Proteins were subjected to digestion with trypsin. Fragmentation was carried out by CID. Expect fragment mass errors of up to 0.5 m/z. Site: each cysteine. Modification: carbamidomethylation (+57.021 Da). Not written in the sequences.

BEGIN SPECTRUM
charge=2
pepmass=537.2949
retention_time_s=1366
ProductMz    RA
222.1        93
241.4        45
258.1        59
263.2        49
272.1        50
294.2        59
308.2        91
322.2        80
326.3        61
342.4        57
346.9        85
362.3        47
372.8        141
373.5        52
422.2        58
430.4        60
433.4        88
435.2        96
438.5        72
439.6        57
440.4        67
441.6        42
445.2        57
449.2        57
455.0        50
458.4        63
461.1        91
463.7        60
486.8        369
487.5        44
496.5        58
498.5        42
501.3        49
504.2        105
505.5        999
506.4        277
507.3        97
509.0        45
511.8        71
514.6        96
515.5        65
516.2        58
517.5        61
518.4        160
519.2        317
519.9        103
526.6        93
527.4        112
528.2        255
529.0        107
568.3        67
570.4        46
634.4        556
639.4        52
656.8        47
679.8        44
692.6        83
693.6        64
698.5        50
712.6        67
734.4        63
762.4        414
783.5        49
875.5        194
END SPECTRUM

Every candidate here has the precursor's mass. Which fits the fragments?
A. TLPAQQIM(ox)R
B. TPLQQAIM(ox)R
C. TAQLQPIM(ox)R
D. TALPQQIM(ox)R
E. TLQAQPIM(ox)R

Answer: B
Count the b and y ions that match: 7 for A, 11 for B, 4 for C, 5 for D and 5 for E.

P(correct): 99%
Peak identities: 294.2: b3-H2O, 322.2: y2, 422.2: b4-H2O, 435.2: y3, 440.4: b4, 486.8: y8++, 528.2: prec-H2O++, 568.3: b5, 634.4: y5, 639.4: b6, 734.4: b7-H2O, 762.4: y6, 875.5: y7